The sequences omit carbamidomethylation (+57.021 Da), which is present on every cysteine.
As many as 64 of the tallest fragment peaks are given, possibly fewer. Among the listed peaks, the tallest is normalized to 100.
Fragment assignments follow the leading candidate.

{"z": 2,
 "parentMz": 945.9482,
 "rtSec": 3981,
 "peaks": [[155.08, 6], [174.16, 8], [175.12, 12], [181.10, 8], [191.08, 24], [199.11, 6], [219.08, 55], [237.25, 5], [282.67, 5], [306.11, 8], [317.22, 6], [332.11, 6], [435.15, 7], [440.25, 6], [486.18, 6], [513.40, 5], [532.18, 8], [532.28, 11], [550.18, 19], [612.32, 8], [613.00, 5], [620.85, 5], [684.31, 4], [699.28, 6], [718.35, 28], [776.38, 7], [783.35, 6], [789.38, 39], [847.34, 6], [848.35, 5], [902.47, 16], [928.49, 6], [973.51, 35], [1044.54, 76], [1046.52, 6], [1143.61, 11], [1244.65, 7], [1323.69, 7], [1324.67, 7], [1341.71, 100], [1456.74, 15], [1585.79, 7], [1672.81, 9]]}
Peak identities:
- b2-CH4SO, 155.08
- y1, 175.12
- internal PT-H2O, 181.10
- a2, 191.08
- internal PT, 199.11
- b2, 219.08
- b3, 306.11
- internal SED, 332.11
- b4, 435.15
- internal PTVAA, 440.25
- b5-CH4SO, 486.18
- y5, 532.28
- b5, 550.18
- y7, 718.35
- b8-CH4SO, 783.35
- y8, 789.38
- y9, 902.47
- y10, 973.51
- y11, 1044.54
- y12, 1143.61
- y13, 1244.65
- y14-H2O, 1323.69
- y14-NH3, 1324.67
- y14, 1341.71
- y15, 1456.74
- y16, 1585.79
- y17, 1672.81
Proposed sequence: M(ox)ASEDPTVAAIAGETAANR 0.99
Mods: oxidation on M1
Theoretical neutral mass: 1889.8789 Da
Share of listed intensity explained: 85%
Bonds covered: 13 of 18
Organism: Cupriavidus metallidurans

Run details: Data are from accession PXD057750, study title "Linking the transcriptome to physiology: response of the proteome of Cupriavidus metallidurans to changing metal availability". Sample: Cupriavidus metallidurans CH34. The sample: medium: Tris-buffered mineral salt medium with sodium gluconate. Proteolytic enzyme: trypsin. Note that the data were acquired on Orbitrap Exploris 480 with HCD fragmentation.